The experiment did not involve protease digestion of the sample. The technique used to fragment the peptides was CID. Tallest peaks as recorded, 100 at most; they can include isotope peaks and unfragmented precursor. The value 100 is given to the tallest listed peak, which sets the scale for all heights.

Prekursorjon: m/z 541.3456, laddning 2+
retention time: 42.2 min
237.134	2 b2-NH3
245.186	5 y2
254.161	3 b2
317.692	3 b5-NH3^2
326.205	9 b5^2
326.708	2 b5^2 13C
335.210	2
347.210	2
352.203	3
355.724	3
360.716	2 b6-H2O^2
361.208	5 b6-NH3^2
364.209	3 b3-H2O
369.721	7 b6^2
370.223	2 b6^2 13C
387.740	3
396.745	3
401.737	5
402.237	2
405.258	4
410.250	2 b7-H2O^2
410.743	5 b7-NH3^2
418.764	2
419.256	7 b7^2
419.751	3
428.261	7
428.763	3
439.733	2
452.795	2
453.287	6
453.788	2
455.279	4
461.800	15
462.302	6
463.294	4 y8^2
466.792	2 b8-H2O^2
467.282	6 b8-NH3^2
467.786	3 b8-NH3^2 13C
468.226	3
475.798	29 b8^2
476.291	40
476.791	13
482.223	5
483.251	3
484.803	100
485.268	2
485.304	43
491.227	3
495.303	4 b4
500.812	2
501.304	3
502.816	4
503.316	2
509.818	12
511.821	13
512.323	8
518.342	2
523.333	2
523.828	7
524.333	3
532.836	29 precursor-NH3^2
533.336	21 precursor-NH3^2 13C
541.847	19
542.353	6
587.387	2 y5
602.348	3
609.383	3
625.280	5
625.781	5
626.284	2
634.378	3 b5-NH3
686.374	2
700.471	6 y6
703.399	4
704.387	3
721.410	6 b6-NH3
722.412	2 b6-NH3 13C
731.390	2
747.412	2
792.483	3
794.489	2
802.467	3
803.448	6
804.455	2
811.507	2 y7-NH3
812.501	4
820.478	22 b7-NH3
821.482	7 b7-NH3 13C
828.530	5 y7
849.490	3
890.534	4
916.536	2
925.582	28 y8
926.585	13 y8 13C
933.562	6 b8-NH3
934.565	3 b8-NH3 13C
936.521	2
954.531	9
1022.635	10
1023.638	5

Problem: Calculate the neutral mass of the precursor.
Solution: A neutral mass of 1080.677 Da follows from (m/z − 1.00728) × 2.

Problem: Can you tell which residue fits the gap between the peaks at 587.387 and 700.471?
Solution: Subtraction gives 113.084, which matches the residue mass of leucine or isoleucine (L/I) (113.084).

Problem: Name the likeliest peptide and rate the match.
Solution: RPQLRSVLL
Probability correct: 99%
Other contenders: nothing close

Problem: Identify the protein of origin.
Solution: Isochorismatase domain-containing protein 2 (ISOC2, Q96AB3), residues 98 to 106.